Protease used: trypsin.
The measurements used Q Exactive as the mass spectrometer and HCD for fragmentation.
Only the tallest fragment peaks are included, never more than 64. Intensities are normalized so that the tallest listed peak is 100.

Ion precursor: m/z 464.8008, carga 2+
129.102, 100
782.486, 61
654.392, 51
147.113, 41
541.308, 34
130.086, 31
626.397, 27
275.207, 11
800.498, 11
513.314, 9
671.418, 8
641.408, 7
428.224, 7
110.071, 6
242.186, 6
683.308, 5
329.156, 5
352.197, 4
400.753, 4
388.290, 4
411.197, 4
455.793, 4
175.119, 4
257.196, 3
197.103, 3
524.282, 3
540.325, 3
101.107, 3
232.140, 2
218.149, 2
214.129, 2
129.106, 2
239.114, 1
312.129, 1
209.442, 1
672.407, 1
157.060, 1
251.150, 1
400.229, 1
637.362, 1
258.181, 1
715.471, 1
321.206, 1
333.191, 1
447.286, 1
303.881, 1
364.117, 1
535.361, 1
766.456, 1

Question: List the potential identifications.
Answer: GRDVILKK
Posterior probability: 0.99
Also possible: none in contention

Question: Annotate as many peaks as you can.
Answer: 101.107: imm K, 129.102: y1-H2O, 130.086: y1-NH3, 147.113: y1, 197.103: b2-NH3, 214.129: b2, 242.186: LK internal, 257.196: y2-H2O, 258.181: y2-NH3, 275.207: y2, 312.129: b3-NH3, 329.156: b3, 388.290: y3, 400.229: a4, 411.197: b4-NH3, 428.224: b4, 455.793: prec-H2O++, 513.314: a5, 524.282: b5-NH3, 541.308: b5, 626.397: a6, 637.362: b6-NH3, 654.392: b6, 715.471: y6, 782.486: b7